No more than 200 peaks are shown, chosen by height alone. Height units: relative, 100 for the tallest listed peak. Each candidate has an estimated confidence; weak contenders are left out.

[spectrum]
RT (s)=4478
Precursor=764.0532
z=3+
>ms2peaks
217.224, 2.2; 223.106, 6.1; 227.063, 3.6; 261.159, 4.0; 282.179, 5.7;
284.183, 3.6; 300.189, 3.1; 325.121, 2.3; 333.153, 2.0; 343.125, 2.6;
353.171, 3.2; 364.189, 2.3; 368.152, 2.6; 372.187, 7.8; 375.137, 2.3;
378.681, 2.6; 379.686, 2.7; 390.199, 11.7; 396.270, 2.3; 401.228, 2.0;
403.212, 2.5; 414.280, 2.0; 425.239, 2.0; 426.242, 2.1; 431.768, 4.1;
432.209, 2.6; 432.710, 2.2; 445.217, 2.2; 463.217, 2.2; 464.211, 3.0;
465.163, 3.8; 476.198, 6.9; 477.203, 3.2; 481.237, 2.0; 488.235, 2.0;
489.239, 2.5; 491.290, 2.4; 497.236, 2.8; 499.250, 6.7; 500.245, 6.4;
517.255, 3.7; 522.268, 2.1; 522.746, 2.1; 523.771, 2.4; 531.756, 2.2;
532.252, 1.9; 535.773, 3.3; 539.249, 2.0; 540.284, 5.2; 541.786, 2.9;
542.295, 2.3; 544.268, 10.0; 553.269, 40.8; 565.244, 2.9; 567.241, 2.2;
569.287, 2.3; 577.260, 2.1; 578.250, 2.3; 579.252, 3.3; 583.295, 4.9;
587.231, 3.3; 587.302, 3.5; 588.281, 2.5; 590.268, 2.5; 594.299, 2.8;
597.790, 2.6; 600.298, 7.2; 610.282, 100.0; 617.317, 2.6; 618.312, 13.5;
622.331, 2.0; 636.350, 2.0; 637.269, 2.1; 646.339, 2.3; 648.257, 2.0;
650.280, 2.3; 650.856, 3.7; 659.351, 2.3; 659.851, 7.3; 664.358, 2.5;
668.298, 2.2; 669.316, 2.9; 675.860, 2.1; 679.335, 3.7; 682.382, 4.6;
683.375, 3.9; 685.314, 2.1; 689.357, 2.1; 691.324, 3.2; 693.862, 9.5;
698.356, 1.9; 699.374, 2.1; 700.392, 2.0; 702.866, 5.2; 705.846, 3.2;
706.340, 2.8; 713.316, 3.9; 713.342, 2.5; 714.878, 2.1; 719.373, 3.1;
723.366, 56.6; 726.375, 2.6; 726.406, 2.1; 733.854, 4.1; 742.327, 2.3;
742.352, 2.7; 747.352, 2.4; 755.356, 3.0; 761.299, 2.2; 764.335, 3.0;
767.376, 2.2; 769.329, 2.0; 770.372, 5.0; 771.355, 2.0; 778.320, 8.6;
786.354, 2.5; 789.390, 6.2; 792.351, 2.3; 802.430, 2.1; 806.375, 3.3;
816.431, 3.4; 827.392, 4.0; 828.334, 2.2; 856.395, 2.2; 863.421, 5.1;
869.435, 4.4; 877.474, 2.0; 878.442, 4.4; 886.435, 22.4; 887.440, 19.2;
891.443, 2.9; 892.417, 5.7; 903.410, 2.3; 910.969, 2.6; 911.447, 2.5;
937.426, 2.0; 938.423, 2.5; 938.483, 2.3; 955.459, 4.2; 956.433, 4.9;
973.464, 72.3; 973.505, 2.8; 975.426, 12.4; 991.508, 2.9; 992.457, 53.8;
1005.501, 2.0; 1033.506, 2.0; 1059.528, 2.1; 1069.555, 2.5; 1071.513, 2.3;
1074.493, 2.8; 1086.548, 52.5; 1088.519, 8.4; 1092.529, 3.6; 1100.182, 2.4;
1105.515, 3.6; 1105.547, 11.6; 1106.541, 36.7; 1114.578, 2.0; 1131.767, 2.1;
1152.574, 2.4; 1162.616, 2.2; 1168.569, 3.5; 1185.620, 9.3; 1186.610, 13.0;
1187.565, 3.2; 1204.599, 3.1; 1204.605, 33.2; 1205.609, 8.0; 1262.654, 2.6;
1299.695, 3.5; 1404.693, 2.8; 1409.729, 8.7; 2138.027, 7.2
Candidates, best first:
1. TLNSTTSTGEIVISYLGYENK (prob. 0.99)
Modified residues: none | Formula: C100H160N24O37 | Calculated monoisotopic mass: 2289.1376 Da | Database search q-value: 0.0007 | Source protein: TonB-dependent Receptor Plug Domain (SAMN05444388_10978, A0A1M5S0F2) | Location: 60-80 | Taxon: Flavobacterium johnsoniae | Termini: one end was not made by the enzyme | Residues whose order the peaks leave open: T1-T5, S7-T8, N20-K21
Ions assigned:
ion	m/z
y2	261.159
int ISY	364.189
y3-H2O	372.187
y3	390.199
int LGYE	463.217
b5-H2O	499.250
b5-NH3	500.245
b5	517.255
y4	553.269
b6-H2O	600.298
y5	610.282
b6	618.312
y6	723.366
b8	806.375
b9	863.421
y16-H2O^2	878.442
y7	886.435
y7 13C	887.440
y8-H2O	955.459
y8-NH3	956.433
y8	973.464
b10-NH3	975.426
b10	992.457
y9	1086.548
b11-NH3	1088.519
b11	1105.547
y10-NH3	1168.569
y10	1185.620
b12-H2O	1186.610
b12-NH3	1187.565
b12	1204.605
b12 13C	1205.609
b13-H2O	1299.695
y12-H2O	1409.729

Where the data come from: The sample material stems from Flavobacterium johnsoniae. Sample conditions: medium: CYE medium. The peptides result from digestion with trypsin. Instrument of acquisition: timsTOF Pro.